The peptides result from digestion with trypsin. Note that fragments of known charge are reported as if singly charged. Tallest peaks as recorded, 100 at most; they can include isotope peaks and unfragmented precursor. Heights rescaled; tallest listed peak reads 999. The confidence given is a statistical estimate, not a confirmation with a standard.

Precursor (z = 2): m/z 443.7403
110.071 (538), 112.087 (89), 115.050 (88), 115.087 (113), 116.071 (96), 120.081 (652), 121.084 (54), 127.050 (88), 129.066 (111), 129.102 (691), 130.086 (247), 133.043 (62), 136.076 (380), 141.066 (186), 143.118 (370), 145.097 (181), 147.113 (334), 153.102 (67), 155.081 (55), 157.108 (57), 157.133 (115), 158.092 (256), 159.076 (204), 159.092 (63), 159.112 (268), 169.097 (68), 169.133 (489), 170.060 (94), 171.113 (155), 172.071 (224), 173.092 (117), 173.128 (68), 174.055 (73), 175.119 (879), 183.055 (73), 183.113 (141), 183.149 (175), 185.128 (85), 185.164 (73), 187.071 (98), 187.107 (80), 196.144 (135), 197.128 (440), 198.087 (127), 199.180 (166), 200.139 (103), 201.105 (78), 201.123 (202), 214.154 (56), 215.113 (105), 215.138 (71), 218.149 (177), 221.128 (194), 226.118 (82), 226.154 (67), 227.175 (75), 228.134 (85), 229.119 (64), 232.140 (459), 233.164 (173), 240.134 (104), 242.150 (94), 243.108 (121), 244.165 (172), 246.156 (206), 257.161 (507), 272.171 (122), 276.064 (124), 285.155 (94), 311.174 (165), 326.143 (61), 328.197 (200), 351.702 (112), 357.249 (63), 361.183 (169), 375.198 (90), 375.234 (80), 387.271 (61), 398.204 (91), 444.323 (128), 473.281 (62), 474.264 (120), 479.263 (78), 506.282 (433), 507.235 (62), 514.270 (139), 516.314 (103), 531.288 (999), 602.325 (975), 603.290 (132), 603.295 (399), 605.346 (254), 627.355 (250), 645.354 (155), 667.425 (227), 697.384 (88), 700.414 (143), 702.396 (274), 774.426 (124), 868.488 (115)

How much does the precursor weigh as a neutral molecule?
Taking the proton mass 1.00728 off the m/z and then multiplying by 2 gives 885.466 Da.

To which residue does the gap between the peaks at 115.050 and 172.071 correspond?
The gap comes to 57.021. The residue that fits is glycine (G), residue mass 57.021.

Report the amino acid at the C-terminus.
It is arginine (R).

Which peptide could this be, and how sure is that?
GGGLAGLEGR (secure)

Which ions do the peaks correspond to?
175.119	y1
232.140	y2
361.183	y3
474.264	y4
531.288	y5
602.325	y6
115.050	b2
172.071	b3
285.155	b4
157.108	y1-H2O
158.092	y1-NH3
215.113	y2-NH3
257.161	a4
228.134	internal GGL
242.150	internal GLA
112.087	imm. R-NH3

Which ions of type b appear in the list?
b2, b3 and b4.